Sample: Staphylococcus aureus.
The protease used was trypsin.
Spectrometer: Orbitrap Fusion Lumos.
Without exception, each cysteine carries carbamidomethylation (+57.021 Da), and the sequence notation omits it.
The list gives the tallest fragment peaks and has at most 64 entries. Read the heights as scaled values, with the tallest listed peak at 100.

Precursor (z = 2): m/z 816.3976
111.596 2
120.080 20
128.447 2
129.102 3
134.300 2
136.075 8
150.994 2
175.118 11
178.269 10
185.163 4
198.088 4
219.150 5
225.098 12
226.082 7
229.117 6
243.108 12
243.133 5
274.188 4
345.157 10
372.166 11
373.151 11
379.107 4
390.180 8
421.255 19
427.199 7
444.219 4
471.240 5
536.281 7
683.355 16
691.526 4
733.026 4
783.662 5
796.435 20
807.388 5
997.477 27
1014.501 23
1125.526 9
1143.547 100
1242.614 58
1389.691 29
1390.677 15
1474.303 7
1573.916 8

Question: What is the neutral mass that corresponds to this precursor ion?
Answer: Taking the proton mass 1.00728 off the m/z and then multiplying by 2 gives 1630.781 Da.

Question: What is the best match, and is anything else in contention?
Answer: QNFVEW(diox)IFDFVR
Reliability: 90%

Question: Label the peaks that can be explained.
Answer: 120.080 -> imm(F); 175.118 -> y1; 225.098 -> b2-H2O; 226.082 -> b2-NH3; 229.117 -> internal-VE; 243.108 -> b2; 274.188 -> y2; 372.166 -> b3-H2O; 373.151 -> b3-NH3; 390.180 -> b3; 421.255 -> y3; 471.240 -> b4-H2O; 536.281 -> y4; 683.355 -> y5; 796.435 -> y6; 807.388 -> precursor-H2O²⁺; 997.477 -> y7-NH3; 1014.501 -> y7; 1125.526 -> y8-H2O; 1143.547 -> y8; 1242.614 -> y9; 1389.691 -> y10

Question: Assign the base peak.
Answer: The ion at m/z 1143.547 is y8, corresponding to the last 8 residues (EWIFDFVR), charge 1+.

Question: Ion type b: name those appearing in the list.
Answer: b2 and b3.

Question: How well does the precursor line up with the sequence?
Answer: From the calculated m/z, 816.3963, an error of +1.6 ppm follows.